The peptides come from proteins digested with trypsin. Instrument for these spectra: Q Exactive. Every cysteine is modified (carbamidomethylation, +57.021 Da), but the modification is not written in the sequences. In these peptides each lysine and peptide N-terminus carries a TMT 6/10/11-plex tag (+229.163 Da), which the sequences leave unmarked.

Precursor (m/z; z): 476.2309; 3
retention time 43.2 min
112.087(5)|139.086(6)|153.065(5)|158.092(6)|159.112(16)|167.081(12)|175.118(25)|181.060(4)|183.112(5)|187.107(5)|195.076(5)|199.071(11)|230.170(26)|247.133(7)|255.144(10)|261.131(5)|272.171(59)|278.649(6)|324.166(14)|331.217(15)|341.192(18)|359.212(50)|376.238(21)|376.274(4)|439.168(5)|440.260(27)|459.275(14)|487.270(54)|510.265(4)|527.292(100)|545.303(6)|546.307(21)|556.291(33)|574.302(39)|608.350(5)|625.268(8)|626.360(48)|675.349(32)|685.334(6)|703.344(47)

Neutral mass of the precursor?
Using (m/z − 1.00728) × 3, the mass is 1425.671 Da.

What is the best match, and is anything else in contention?
EQSEVSVS[+79.9663]PR
Probability correct: 99%

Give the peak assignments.
y1 +R: 175.118
y2 +P: 272.171
y3 +S[+79.9663]: 439.168
y5 +SV: 625.268
b1 +E: 359.212
b2 +Q: 487.270
b3 +S: 574.302
b4 +E: 703.344
y1-17: 158.092
y2-17: 255.144
y3-98: 341.192
y4-98: 440.260
y5-98: 527.292
y6-98: 626.360
b3-18: 556.291
b4-18: 685.334
a1: 331.217
a2: 459.275
a3: 546.307
a4: 675.349
internal VS-28: 159.112
internal VS: 187.107
imm. R-17: 112.087
tag ion: 230.170

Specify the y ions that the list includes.
y1, y2, y3 and y5.

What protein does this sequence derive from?
Arginine/serine-rich coiled-coil protein 2 (RSRC2, Q7L4I2), residues 25 to 34.

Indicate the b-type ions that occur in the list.
b1, b2, b3 and b4.

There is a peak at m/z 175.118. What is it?
m/z 175.118 is identified as y1, representing the last residue (R), charge 1+.